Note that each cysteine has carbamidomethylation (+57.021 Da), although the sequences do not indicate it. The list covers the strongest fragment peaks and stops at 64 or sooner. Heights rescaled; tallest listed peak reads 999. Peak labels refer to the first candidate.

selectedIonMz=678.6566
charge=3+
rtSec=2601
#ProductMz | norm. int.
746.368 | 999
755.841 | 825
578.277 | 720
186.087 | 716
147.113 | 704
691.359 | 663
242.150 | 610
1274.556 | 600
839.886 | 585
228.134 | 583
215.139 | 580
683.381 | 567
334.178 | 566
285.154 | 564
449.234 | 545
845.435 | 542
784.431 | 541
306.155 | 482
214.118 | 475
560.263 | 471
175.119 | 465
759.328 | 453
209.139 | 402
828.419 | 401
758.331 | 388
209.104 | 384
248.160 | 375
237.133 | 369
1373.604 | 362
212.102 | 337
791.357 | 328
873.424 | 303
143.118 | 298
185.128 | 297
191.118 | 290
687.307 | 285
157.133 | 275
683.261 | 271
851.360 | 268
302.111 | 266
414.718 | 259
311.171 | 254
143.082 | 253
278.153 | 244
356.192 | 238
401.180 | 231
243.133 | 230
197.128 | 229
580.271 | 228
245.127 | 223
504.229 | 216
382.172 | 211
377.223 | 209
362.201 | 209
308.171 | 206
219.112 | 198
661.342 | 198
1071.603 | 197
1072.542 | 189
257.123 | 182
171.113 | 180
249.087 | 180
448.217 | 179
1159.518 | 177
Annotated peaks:
147.113,y1+
248.160,y2+
362.201,y3+
449.234,y4+
578.277,y5+
691.359,y6+
828.419,y7+
414.718,y7++
1159.518,y10+
580.271,y10++
1274.556,y11+
1373.604,y12+
687.307,y12++
755.841,y13++
791.357,y14++
839.886,y15++
242.150,b3+
356.192,b4+
661.342,b7+
560.263,y5-H2O+
285.154,int GIN
306.155,int PAH
308.171,int AHV
ID: AGINPAHVDSEDHIESNTK
Probability: 99%
Lower-ranked matches: none
Modified residues: none | Elemental formula: C84H132N26O33 | Monoisotopic mass: 2032.9450 Da | Share of listed intensity explained: 41% | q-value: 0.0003 | Neutral mass: 2032.948 Da | Order not shown by the fragments: A1-I3, S10-D12

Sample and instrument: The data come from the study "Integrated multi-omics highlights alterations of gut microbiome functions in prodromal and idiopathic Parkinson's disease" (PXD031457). Sample conditions: organism: human gut metagenome; material: feces. Digestion enzyme: trypsin. Tandem mass spectra were obtained on Q Exactive HF.